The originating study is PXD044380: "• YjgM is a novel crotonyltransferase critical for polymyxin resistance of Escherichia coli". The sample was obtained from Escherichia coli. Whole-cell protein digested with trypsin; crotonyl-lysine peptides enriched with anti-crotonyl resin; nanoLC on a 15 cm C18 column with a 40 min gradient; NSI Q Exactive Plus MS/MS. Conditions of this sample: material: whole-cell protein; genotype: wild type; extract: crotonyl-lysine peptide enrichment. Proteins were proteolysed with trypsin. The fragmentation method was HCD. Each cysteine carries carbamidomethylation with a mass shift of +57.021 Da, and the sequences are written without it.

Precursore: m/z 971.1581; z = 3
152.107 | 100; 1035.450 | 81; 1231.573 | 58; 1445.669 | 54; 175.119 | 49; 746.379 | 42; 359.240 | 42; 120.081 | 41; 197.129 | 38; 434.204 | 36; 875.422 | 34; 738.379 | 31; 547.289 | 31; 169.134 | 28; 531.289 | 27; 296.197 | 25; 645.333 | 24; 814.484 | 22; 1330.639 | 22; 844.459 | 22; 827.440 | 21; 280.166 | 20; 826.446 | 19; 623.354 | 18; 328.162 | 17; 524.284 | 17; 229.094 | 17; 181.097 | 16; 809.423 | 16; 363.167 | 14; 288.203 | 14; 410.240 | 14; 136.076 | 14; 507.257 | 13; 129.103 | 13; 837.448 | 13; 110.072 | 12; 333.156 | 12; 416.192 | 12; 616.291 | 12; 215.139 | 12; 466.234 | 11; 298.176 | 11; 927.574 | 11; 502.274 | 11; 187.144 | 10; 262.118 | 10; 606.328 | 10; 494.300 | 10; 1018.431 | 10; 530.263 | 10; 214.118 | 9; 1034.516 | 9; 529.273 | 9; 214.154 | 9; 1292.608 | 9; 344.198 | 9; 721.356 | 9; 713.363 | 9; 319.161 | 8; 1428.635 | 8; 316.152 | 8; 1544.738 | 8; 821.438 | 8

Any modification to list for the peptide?
Yes, specifically crotonylation on K17.

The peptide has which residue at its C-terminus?
R (arginine).

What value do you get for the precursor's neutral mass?
From (m/z − 1.00728) × 3 we get 2910.452 Da.

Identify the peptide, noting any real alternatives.
* ITFNAPTVPVVNNVDVK(cr)CETNGDAIR: 99%

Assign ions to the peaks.
y1+ (175.119) | y2+ (288.203) | y3+ (359.240) | y5+ (531.289) | y6+ (645.333) | y7+ (746.379) | y8+ (875.422) | y9+ (1035.450) | y10+ (1231.573) | y10++ (616.291) | y11+ (1330.639) | y12+ (1445.669) | y13+ (1544.738) | y18++ (1034.516) | b2+ (215.139) | b5+ (547.289) | b8+ (844.459) | y9-NH3+ (1018.431) | y12-NH3+ (1428.635) | b2-H2O+ (197.129) | b3-H2O+ (344.198) | b5-H2O+ (529.273) | b5-NH3+ (530.263) | b8-H2O+ (826.446) | a2+ (187.144) | internal VN (214.118) | internal NN (229.094) | internal FN (262.118) | internal PTV-H2O (280.166) | internal VK(cr) (296.197) | internal PTV (298.176) | internal VNN (328.162) | internal FNA (333.156) | internal TFN (363.167) | internal PVVN (410.240) | internal TFNA (434.204) | internal PTVPV (494.300) | internal PVVNN (524.284) | internal PVVNNV (623.354) | Imm-F (120.081)

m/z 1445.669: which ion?
For m/z 1445.669, the assignment is y12+: the last 12 residues (DVKCETNGDAIR), charge 1+.

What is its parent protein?
Malonyl CoA-acyl carrier protein transacylase (fabD, Q8X8I7), residues 219 to 244.

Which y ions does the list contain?
y1, y2, y3, y5, y6, y7, y8, y9, y10, y11, y12, y13 and y18.